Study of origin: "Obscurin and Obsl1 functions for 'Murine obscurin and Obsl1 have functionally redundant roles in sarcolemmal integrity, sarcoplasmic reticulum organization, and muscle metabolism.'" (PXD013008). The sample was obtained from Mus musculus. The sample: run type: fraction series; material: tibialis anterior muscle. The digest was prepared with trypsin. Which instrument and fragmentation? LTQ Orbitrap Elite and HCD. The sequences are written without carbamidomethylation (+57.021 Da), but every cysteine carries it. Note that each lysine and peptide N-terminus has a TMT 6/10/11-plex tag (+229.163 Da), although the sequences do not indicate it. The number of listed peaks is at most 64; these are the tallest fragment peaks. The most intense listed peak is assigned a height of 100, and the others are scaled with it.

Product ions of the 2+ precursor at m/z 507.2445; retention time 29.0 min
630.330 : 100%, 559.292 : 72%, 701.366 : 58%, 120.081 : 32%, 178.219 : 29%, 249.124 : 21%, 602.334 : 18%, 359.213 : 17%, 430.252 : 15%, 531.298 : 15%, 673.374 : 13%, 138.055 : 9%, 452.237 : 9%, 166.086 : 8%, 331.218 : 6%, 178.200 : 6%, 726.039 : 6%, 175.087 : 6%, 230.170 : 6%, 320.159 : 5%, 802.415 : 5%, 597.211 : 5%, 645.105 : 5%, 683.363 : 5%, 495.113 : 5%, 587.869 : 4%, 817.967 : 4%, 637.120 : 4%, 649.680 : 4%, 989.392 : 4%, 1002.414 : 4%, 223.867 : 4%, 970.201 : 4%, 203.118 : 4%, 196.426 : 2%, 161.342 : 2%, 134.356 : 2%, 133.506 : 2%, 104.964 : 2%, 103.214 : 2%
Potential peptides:
#1 EAEAAM(ox)F (0.99)
PTMs: oxidation on M6
Calculated monoisotopic mass: 1012.4738 Da
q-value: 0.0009
From protein: Isoform M1 of Pyruvate kinase PKM (Pkm, P52480-2)
Taxon: Mus musculus
Order not fixed by the main ion series: none
Marked peaks:
- 630.330: b4
- 559.292: b3
- 701.366: b5
- 120.081: imm F
- 249.124: y2-CH4SO
- 602.334: a4
- 359.213: b1
- 430.252: b2
- 531.298: a3
- 673.374: a5
- 166.086: y1
- 331.218: a1
- 230.170: cleaved tag
- 320.159: y3-CH4SO
- 683.363: b5-H2O